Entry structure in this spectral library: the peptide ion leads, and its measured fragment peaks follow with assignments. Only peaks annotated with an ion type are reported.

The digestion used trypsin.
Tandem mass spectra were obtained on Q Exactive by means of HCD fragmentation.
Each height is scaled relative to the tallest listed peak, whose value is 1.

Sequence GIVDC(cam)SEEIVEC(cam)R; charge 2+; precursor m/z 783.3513
```
143.118 | 1.00 = a2
171.112 | 0.82 = b2
563.262 | 0.61 = y4
175.118 | 0.52 = y1
1296.511 | 0.49 = y10
1021.460 | 0.49 = y8
335.148 | 0.43 = y2
464.191 | 0.43 = y3
805.388 | 0.32 = y6
676.343 | 0.30 = y5
934.424 | 0.27 = y7
1181.491 | 0.24 = y9
270.181 | 0.23 = b3
215.102 | 0.16 = internal-VD
187.107 | 0.15 = internal-VD-CO
133.042 | 0.08 = imm C(cam)
385.208 | 0.07 = b4
215.138 | 0.07 = internal-EI-CO
375.132 | 0.06 = internal-VDC(cam)
217.081 | 0.06 = internal-SE
446.176 | 0.06 = y3-H2O
243.134 | 0.05 = internal-EI
276.065 | 0.05 = internal-DC(cam)
```
Estimated confidence: 0.99

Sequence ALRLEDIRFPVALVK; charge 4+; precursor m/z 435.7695
```
147.113 | 1.00 = y1
484.286 | 0.90 = b8^2+
430.302 | 0.81 = y4
129.102 | 0.80 = y1-H2O
130.086 | 0.77 = y1-NH3
558.323 | 0.75 = b9^2+ iso1
246.181 | 0.72 = y2
557.821 | 0.63 = b9^2+
157.133 | 0.63 = a2
120.081 | 0.52 = imm F
201.123 | 0.47 = internal-DI-CO
698.383 | 0.46 = b6
185.129 | 0.41 = b2
656.386 | 0.29 = b11^2+ iso1
655.880 | 0.25 = b11^2+
359.266 | 0.20 = y3
514.262 | 0.19 = internal-RLED
270.191 | 0.18 = internal-LR
417.263 | 0.17 = internal-IRF
341.228 | 0.16 = b3
228.170 | 0.10 = y2-H2O
521.842 | 0.09 = y9^2+
229.118 | 0.08 = internal-DI
284.196 | 0.08 = internal-VAL
557.014 | 0.06 = y14^3+
```
Estimated confidence: 0.99

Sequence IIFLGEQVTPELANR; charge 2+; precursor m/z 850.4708
```
1213.615 | 1.00 = y11
800.424 | 0.95 = y7
699.377 | 0.91 = y6
227.175 | 0.85 = b2
374.243 | 0.69 = b3
199.180 | 0.55 = a2
899.493 | 0.53 = y8
1027.551 | 0.38 = y9
120.081 | 0.31 = imm F
1156.592 | 0.30 = y10
233.164 | 0.29 = internal-IF-CO
261.159 | 0.26 = internal-IF
175.119 | 0.26 = y1
1326.700 | 0.24 = y12
1473.761 | 0.20 = y13
473.281 | 0.18 = y4
360.197 | 0.14 = y3
1010.525 | 0.12 = y9-NH3
315.128 | 0.12 = internal-GEQ
431.264 | 0.11 = internal-IFLG
447.223 | 0.10 = internal-FLGE
300.155 | 0.10 = internal-LGE
318.181 | 0.10 = internal-FLG
1196.581 | 0.10 = y11-NH3
428.215 | 0.09 = internal-LGEQ
187.071 | 0.08 = internal-GE
289.161 | 0.07 = y2
487.327 | 0.05 = b4
414.196 | 0.05 = internal-GEQV
682.352 | 0.05 = y6-NH3
459.331 | 0.05 = a4
201.123 | 0.04 = internal-VT
505.278 | 0.04 = y9-H2O^2+
783.404 | 0.04 = y7-NH3
171.112 | 0.04 = internal-LG
544.348 | 0.04 = b5
```
Estimated confidence: 0.99

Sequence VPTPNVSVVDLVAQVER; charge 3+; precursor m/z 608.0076
```
602.324 | 1.00 = y5
1008.533 | 0.51 = b10
701.391 | 0.41 = y6
175.118 | 0.34 = y1
531.287 | 0.29 = y4
794.439 | 0.28 = b8
929.503 | 0.17 = y8
403.229 | 0.15 = y3
509.270 | 0.15 = b5
215.102 | 0.14 = internal-VD
677.357 | 0.13 = b7-H2O
304.161 | 0.11 = y2
201.123 | 0.10 = internal-DL-CO
814.483 | 0.09 = y7
695.367 | 0.09 = b7
1122.625 | 0.08 = b11 iso1
229.117 | 0.08 = internal-DL
776.426 | 0.08 = b8-H2O
1121.615 | 0.08 = b11
311.170 | 0.07 = internal-PNV
200.102 | 0.06 = internal-AQ
514.262 | 0.06 = y4-NH3
185.165 | 0.05 = internal-LV-CO
513.276 | 0.05 = y4-H2O
893.506 | 0.05 = b9
328.186 | 0.05 = internal-VDL
299.171 | 0.04 = internal-VAQ
596.337 | 0.04 = internal-PNVSVV
212.103 | 0.04 = internal-PN
171.112 | 0.04 = internal-VA
158.092 | 0.04 = y1-NH3
314.171 | 0.04 = internal-VVD
386.203 | 0.04 = y3-NH3
187.107 | 0.03 = internal-VS
287.133 | 0.03 = y2-NH3
990.526 | 0.03 = b10-H2O
143.117 | 0.03 = internal-VA-CO
585.302 | 0.03 = y5-NH3
1028.577 | 0.03 = y9
199.108 | 0.02 = internal-PT
197.128 | 0.02 = b2
497.271 | 0.02 = internal-PNVSV
213.159 | 0.02 = internal-LV
159.112 | 0.01 = internal-VS-CO
1103.607 | 0.01 = b11-H2O
1104.596 | 0.01 = b11-NH3
301.664 | 0.01 = y5^2+
```
Estimated confidence: 0.99

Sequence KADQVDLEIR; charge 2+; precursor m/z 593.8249
```
84.081 | 1.00 = imm K-NH3
288.202 | 0.51 = y2
987.505 | 0.25 = y8
530.330 | 0.22 = y4
175.118 | 0.22 = y1
645.357 | 0.21 = y5
1058.537 | 0.19 = y9
872.482 | 0.19 = y7
86.097 | 0.13 = imm L/I
744.423 | 0.12 = y6
101.108 | 0.09 = a1
315.166 | 0.09 = b3
200.139 | 0.08 = b2
585.314 | 0.05 = p-NH3^2+
183.113 | 0.04 = b2-NH3
271.176 | 0.04 = y2-NH3
417.246 | 0.04 = y3
182.128 | 0.03 = b2-H2O
899.448 | 0.03 = b8
855.448 | 0.03 = y7-NH3
244.093 | 0.03 = internal-DQ
101.071 | 0.03 = imm Q
84.045 | 0.03 = imm E-H2O
657.323 | 0.03 = b6
297.156 | 0.02 = b3-H2O
187.072 | 0.02 = internal-AD
```
Estimated confidence: 0.99

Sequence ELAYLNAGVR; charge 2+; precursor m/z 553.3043
```
136.076 | 1.00 = imm Y
215.139 | 0.80 = a2
86.097 | 0.80 = imm L/I
629.373 | 0.57 = y6
516.289 | 0.54 = y5
101.071 | 0.42 = internal-AG-CO
863.472 | 0.35 = y8
84.045 | 0.32 = imm E-H2O
129.102 | 0.31 = internal-GV-CO
175.119 | 0.31 = y1
257.160 | 0.30 = y2-NH3
792.436 | 0.29 = y7
243.134 | 0.26 = b2
207.113 | 0.16 = internal-AY-CO
402.246 | 0.13 = y4
129.066 | 0.12 = internal-AG
225.123 | 0.12 = b2-H2O
102.055 | 0.11 = a1
314.172 | 0.10 = b3
331.208 | 0.10 = y3
249.159 | 0.09 = internal-YL-CO
296.164 | 0.08 = b3-H2O
235.107 | 0.07 = internal-AY
158.092 | 0.06 = y1-NH3
459.226 | 0.06 = b4-H2O
499.261 | 0.05 = y5-NH3
228.133 | 0.04 = internal-LN
186.087 | 0.04 = internal-NA
274.187 | 0.04 = y2
243.110 | 0.03 = internal-NAG
157.096 | 0.03 = internal-GV
391.195 | 0.03 = internal-YLN
87.056 | 0.03 = imm N
277.155 | 0.03 = internal-YL
```
Estimated confidence: 0.99